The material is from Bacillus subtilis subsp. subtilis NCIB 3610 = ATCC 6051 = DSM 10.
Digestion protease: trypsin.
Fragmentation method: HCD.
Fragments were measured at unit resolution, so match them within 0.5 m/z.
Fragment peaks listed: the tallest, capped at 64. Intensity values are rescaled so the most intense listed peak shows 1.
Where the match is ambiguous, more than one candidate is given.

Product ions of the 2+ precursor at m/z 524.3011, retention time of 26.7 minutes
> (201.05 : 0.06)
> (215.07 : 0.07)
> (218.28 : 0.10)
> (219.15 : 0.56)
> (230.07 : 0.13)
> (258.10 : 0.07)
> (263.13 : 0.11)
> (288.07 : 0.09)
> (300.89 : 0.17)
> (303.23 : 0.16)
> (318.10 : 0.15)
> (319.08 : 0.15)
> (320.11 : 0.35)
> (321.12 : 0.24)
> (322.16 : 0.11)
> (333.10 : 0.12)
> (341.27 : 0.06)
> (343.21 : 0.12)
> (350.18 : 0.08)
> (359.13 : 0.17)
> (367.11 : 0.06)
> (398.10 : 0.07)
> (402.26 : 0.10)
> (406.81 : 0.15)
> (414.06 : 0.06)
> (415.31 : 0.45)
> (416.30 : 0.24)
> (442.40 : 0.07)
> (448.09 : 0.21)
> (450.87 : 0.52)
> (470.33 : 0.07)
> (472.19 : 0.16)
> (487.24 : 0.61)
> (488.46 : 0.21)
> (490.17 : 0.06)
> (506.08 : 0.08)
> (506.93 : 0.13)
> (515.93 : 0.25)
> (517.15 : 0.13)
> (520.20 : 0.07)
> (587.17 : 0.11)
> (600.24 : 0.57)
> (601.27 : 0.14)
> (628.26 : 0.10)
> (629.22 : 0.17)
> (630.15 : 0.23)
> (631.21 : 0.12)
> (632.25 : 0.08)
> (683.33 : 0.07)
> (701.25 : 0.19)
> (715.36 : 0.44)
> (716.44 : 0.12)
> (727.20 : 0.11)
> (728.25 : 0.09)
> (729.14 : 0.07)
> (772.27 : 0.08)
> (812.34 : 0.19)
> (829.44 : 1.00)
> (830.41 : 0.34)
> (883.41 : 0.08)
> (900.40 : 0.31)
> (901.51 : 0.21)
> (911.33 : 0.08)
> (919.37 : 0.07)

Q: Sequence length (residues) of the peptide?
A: Residues: 9.

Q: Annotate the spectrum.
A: {"y2 +RK": 303.23, "y4 +AL": 487.24, "y5 +L": 600.24, "y5(2+)": 300.89, "y6 +D": 715.36, "y7 +N": 829.44, "y7(2+)": 415.31, "y8 +A": 900.40, "y8(2+)": 450.87, "b2 +FA": 219.15, "b3 +N": 333.10, "b4 +D": 448.09, "y3-18": 398.10, "y4-17": 470.33, "b2-18": 201.05, "b7-18": 727.20, "b8-18 or y8-17": 883.41, "y5 iso1": 601.27, "y6 iso1": 716.44, "y7 iso1": 830.41}

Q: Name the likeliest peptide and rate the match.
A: FANDLALRK, 99%

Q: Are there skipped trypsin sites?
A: missed=1; after R8.

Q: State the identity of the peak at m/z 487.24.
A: Peak m/z 487.24 -> y4: the last 4 residues (ALRK), charge 1+.